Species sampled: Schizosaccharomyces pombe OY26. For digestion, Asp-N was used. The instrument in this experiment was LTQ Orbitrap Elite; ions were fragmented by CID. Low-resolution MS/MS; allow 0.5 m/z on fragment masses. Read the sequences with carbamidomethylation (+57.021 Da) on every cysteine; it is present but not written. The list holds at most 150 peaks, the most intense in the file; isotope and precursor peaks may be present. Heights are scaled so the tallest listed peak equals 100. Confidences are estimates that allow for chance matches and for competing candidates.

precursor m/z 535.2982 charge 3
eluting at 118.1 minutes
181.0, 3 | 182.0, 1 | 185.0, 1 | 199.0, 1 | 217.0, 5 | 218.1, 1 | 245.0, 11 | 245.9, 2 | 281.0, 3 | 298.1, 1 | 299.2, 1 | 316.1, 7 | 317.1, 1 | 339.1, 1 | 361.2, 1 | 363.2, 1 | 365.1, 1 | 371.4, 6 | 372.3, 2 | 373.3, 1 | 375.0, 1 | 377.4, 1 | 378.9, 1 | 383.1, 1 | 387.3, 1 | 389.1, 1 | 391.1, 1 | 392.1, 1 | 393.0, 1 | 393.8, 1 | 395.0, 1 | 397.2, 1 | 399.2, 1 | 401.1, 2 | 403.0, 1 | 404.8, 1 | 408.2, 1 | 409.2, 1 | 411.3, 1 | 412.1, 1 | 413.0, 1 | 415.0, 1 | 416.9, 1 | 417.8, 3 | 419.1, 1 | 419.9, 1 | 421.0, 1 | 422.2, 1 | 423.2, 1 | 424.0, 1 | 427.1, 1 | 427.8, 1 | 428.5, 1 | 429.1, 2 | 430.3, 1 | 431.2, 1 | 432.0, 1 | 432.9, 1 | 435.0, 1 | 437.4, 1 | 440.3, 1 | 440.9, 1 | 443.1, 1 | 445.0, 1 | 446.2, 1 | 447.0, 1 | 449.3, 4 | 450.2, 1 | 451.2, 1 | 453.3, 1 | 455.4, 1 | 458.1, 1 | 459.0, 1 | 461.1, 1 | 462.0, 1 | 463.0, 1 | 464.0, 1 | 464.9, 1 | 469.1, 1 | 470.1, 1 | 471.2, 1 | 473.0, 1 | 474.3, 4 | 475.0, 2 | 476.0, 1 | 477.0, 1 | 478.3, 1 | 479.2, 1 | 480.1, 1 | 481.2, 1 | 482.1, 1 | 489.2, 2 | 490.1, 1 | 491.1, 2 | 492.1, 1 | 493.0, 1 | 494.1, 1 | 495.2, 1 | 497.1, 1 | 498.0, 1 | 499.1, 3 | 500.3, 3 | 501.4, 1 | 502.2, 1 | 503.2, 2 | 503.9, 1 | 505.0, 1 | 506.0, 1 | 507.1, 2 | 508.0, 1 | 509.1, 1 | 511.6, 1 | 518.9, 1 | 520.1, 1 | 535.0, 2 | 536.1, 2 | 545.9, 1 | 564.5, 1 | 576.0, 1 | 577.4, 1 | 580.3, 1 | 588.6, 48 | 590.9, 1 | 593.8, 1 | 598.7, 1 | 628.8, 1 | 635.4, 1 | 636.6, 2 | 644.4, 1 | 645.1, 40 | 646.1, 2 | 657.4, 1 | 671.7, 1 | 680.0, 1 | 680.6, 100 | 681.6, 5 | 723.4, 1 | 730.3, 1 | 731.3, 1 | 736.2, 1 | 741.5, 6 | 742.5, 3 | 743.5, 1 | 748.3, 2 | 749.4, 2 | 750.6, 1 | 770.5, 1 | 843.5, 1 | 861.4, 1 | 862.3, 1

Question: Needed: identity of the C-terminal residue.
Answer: The residue is tyrosine (Y).

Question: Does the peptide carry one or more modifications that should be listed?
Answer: The answer is no.

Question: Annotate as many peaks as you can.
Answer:
ion	m/z
a(2)	217.0
b(2)	245.0
b(3)	316.1
y(6)(2+)	417.8
b(4)	429.1
y(7)(2+)	474.3
y(9)(2+)	588.6
y(10)(2+)	645.1
y(11)(2+)	680.6

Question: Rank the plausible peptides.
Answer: DEAIDLLNRLLRY 0.99

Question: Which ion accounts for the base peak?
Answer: That's y(11)(2+) at m/z 680.6, in other words the last 11 residues (AIDLLNRLLRY), charge 2+.

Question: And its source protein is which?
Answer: Casein kinase II subunit alpha (cka1, P40231), residues 299 to 311.

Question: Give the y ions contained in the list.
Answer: y6, y7, y9, y10 and y11.

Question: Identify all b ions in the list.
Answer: b2, b3 and b4.